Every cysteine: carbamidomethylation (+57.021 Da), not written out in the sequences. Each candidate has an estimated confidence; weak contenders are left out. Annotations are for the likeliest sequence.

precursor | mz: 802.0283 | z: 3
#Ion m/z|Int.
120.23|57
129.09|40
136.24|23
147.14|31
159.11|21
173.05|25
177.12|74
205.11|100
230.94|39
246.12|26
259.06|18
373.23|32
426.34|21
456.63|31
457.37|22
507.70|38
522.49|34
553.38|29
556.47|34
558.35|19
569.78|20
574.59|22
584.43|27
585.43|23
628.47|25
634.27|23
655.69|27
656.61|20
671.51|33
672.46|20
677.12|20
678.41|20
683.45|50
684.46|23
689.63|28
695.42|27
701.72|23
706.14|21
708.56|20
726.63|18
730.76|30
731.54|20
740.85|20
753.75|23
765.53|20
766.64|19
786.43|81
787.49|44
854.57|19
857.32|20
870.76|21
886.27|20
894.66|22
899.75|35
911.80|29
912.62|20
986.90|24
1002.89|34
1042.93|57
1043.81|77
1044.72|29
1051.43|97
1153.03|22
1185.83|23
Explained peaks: 147.14 is y1, 556.47 is y5, 671.51 is y6, 786.43 is y7, 899.75 is y8, 1002.89 is y19++, 1051.43 is y20++, 205.11 is b2, 753.75 is b15++, 177.12 is a2, 522.49 is y10++ or b10++, 1043.81 is y10 or b10, 120.23 is immonium F, 787.49 is y7 M+1
First choice: GFVPPDCNVGNGFGSIDDGHQSK
Posterior probability: 99%
Modifications: only the fixed ones; Formula: C102H150N30O36S; Explained intensity: 37%; Precursor neutral mass: 2403.063 Da; Stretches of unproven order: G1-F2, P5-S15, G19-S22

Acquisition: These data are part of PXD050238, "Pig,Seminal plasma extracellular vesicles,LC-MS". The sample under study is from Sus scrofa domesticus. Sample details: strain: Yorkshire; material: seminal plasma extracellular vesicles; extract: ultracentrifugation-isolated vesicles, urea lysis, FASP trypsin digest. Digestion: trypsin. The instrument in this experiment was Orbitrap Fusion; ions were fragmented by HCD. Fragment m/z values are accurate only to about 0.5.